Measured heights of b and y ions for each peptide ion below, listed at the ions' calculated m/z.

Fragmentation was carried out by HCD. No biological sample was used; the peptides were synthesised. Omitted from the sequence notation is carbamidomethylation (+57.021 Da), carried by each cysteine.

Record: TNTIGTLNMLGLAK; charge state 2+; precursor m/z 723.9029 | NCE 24
147.113 4 y_1
216.098 33 b_2
218.150 8 y_2
317.146 41 b_3
331.234 2 y_3
388.255 11 y_4
430.230 8 b_4
487.251 2 b_5
501.340 5 y_5
565.834 3 y_11++
588.299 2 b_6
616.358 6 y_12++
632.380 4 y_6
673.379 1 y_13++
701.383 1 b_7
746.423 17 y_7
859.507 14 y_8
960.555 16 y_9
1017.576 100 y_10
1130.660 24 y_11
1231.708 17 y_12

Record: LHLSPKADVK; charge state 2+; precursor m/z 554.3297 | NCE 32
147.113 20 y_1
246.181 50 y_2
251.150 100 b_2
361.208 2 y_3
364.234 32 b_3
431.743 4 b_8++
432.245 6 y_4
451.266 10 b_4
481.277 3 b_9++
497.788 48 y_9++
560.340 2 y_5
657.393 23 y_6
744.425 37 y_7
857.509 70 y_8
862.478 34 b_8
961.547 6 b_9

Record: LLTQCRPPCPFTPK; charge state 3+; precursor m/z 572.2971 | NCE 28
147.113 2 y_1
227.175 18 b_2
244.166 15 y_2
328.223 2 b_3
345.213 2 y_3
472.239 1 y_8++
550.289 5 y_9++
589.334 5 y_5
630.305 27 y_10++
694.334 18 y_11++
736.363 7 b_12++
744.858 100 y_12++
801.400 15 y_13++
943.471 3 y_8